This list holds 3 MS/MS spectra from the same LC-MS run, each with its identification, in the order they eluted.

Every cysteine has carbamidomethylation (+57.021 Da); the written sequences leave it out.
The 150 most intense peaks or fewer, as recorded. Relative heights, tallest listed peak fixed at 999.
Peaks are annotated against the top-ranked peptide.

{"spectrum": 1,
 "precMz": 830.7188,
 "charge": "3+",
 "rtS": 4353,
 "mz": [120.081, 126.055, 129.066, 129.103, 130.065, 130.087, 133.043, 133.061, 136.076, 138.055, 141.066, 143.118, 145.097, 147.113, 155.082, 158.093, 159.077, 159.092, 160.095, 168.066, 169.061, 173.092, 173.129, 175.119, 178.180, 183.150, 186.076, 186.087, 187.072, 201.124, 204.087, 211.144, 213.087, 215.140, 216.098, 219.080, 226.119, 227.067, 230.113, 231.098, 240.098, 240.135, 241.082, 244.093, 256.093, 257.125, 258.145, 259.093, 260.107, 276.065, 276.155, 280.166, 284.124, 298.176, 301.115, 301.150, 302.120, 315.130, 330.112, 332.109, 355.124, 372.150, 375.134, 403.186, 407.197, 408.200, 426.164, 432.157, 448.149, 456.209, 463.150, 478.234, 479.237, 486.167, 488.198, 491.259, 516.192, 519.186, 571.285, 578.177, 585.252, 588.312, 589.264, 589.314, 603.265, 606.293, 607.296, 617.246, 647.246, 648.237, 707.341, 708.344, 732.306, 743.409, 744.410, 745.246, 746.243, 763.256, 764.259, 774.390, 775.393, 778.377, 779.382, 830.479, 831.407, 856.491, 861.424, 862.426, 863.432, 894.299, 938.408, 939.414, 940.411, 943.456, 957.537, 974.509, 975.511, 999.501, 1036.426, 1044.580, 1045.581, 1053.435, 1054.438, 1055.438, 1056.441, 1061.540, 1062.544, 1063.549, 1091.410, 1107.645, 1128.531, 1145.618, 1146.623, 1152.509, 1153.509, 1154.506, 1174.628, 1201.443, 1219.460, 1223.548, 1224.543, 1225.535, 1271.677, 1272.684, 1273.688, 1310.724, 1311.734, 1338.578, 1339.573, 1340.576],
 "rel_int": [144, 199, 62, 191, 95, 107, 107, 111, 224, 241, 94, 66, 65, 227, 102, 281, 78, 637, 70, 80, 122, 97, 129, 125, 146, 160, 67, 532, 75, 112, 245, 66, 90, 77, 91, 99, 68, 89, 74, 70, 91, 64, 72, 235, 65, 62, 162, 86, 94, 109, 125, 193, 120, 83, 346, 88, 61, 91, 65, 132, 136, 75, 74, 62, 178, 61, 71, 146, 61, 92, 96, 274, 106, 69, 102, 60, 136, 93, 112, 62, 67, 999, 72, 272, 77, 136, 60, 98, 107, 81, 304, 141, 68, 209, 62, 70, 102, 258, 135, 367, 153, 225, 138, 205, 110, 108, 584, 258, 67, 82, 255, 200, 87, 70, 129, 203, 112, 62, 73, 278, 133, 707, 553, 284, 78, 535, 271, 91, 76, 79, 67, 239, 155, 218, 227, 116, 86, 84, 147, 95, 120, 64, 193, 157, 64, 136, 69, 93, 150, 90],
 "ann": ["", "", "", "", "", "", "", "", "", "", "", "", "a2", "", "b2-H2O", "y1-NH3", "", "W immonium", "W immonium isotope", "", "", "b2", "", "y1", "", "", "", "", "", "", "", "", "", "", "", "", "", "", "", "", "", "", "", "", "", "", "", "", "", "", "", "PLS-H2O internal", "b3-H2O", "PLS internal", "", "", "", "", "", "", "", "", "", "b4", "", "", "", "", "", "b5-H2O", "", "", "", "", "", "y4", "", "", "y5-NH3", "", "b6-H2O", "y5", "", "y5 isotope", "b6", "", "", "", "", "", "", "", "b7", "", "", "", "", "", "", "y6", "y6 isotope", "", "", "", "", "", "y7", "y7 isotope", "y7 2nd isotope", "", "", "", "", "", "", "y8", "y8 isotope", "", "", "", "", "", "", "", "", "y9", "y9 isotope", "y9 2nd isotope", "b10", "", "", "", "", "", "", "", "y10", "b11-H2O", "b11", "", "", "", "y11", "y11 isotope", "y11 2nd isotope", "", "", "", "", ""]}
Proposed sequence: ATETAEEEDDQPLSLSWPTNTR
ID confidence: confident, 99%
Competing matches: none in contention
Theoretical neutral mass: 2489.1194 Da | Share of listed intensity explained: 31% | Order taken from the database: A1-T2, E3-T4, A5-E6, E8-D10, T19-T21
Further peaks fit a co-eluting peptide: NADMSEDMQQDAVDCATQAMEK, charge 3, m/z 830.00; its peaks: y1 147.113, b2 186.087, y2 276.155, b3 301.115, y3 407.197, b4 432.157, y4 478.234, b5 519.186, y5 606.293, y6 707.341, b7 763.256, y7 778.377, b8 894.299, y8 938.408, y9 1053.435, y10 1152.509, y11 1223.548, y12 1338.578

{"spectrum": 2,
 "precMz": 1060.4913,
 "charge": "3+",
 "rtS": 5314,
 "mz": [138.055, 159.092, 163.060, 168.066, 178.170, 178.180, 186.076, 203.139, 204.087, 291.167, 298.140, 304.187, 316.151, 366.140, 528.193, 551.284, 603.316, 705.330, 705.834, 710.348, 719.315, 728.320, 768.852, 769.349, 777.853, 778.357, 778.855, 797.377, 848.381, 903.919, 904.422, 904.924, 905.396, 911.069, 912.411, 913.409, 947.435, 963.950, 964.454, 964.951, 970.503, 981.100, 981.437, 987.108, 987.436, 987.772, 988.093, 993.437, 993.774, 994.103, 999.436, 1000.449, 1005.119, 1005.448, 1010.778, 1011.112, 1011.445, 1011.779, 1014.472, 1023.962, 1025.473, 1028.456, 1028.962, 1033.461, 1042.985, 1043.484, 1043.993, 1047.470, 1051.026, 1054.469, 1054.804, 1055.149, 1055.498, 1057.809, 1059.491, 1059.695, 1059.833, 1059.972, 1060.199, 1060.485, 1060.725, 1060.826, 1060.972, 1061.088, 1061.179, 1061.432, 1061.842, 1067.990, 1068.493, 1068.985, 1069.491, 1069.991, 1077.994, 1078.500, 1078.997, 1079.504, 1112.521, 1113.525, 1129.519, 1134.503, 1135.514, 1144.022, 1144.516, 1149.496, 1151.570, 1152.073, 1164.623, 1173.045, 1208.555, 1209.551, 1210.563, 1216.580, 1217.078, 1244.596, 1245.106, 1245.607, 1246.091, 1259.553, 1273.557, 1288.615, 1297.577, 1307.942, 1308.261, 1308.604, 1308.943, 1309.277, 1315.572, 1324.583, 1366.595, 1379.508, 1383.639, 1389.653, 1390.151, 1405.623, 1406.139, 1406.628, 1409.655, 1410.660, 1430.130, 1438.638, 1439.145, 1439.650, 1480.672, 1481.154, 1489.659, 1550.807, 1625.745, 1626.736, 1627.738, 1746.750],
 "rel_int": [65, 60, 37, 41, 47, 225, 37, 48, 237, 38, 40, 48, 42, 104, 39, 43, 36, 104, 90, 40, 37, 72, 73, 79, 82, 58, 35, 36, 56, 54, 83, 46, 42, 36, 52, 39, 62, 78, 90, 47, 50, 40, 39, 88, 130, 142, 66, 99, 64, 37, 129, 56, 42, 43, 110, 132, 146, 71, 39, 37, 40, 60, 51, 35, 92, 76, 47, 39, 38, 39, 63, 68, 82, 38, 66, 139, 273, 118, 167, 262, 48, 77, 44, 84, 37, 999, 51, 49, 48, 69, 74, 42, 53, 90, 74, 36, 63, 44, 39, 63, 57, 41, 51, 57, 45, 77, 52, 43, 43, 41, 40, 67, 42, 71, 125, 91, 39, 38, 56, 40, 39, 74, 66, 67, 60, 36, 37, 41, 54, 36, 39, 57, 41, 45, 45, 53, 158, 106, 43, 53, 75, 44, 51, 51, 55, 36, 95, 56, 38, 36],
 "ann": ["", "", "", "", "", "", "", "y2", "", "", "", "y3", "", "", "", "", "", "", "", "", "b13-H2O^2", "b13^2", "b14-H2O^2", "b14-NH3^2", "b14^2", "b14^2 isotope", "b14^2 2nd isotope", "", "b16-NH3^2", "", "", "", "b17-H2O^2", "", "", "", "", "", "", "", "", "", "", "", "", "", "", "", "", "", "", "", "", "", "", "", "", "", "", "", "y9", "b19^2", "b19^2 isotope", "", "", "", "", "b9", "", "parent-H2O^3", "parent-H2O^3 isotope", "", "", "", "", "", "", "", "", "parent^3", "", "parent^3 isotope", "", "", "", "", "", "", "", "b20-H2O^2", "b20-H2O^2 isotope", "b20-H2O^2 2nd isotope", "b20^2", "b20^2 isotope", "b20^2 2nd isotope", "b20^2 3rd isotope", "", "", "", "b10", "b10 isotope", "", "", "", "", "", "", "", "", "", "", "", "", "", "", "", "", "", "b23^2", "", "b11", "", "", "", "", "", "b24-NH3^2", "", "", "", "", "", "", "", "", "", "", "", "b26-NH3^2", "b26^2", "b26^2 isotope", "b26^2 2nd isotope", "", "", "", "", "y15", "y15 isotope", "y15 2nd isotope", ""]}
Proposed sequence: LKEEEMADTSYGTVGTDDLVMMETTQTAL
ID confidence: fairly confident, 90%
Competing matches: none in contention
Theoretical neutral mass: 3178.4244 Da | Share of listed intensity explained: 22% | Order taken from the database: L1-T9, G12-T13, G15-L19, M21-E23, T24-Q26, A28-L29

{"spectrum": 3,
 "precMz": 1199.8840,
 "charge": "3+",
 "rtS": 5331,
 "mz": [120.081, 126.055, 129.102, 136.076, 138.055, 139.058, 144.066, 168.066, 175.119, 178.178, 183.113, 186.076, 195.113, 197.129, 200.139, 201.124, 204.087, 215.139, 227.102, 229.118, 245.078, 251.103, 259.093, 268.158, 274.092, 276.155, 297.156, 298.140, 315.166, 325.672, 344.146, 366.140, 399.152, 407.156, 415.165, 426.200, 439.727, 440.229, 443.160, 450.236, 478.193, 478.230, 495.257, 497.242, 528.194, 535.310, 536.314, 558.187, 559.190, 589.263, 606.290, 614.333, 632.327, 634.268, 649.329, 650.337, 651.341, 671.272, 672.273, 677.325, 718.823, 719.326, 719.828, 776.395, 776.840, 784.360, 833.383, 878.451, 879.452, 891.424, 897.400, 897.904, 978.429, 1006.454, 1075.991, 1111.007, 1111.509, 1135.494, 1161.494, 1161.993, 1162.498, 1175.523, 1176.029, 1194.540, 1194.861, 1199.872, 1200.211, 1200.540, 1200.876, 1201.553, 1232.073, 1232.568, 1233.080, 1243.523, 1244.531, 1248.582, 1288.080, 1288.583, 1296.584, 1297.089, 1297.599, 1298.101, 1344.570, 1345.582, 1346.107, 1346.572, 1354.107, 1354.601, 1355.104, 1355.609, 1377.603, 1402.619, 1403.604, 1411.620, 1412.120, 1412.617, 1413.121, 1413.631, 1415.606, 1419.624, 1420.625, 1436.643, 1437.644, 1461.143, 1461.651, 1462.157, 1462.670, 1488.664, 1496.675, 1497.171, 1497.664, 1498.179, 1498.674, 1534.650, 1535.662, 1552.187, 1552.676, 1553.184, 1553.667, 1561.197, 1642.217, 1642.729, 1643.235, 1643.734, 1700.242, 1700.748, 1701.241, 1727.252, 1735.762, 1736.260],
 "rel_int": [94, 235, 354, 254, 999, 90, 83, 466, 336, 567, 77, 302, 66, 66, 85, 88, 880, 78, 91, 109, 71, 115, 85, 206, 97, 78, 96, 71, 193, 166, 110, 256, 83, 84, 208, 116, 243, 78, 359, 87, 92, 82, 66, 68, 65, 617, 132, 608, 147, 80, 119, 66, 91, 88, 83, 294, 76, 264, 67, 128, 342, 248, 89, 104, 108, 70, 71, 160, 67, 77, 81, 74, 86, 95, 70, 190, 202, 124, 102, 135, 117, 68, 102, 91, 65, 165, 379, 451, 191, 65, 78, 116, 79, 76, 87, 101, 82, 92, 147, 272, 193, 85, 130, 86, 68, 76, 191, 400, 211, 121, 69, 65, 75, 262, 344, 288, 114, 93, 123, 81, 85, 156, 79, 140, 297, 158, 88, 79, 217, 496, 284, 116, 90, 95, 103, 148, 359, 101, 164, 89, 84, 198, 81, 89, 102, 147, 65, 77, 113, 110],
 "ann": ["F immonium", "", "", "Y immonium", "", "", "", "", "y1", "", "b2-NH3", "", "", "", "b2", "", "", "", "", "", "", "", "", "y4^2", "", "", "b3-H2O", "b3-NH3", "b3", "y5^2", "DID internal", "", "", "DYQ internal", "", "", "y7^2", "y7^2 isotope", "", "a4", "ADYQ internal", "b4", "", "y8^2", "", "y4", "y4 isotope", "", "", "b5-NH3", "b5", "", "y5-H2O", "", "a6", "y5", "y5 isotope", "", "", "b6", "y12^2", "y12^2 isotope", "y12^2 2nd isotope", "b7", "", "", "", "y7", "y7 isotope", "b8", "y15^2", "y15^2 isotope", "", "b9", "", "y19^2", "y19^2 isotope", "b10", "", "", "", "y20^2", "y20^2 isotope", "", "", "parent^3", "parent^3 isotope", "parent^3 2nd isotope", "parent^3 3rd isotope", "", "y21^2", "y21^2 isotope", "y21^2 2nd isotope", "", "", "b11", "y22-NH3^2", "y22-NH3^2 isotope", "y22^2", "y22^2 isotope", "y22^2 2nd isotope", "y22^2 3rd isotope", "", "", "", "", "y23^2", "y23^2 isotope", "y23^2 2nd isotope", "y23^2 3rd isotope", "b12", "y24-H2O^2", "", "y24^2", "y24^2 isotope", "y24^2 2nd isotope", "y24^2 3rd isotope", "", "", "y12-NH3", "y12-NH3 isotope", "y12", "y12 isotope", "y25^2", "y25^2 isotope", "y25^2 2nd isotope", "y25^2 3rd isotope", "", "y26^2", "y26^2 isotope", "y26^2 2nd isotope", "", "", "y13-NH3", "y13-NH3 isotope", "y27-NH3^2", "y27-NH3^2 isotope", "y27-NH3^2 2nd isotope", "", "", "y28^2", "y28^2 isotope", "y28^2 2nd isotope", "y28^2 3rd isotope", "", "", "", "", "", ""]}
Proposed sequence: KADYQAVDDEIEANIEEIDANEEDIDDGFRR
ID confidence: confident, 99%
Competing matches: none in contention
Theoretical neutral mass: 3596.6027 Da | Share of listed intensity explained: 58% | Order taken from the database: K1-A2, A13-E16, E17-D19, A20-E23, I25-D26, G28-R30

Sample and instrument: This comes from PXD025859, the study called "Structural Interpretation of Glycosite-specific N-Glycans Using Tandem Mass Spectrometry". Sample conditions: organism: Mus musculus; material: brain; treatment: hexosaminidase. The protease here was trypsin. MS2 spectra: HCD, acquired on Orbitrap Fusion Lumos.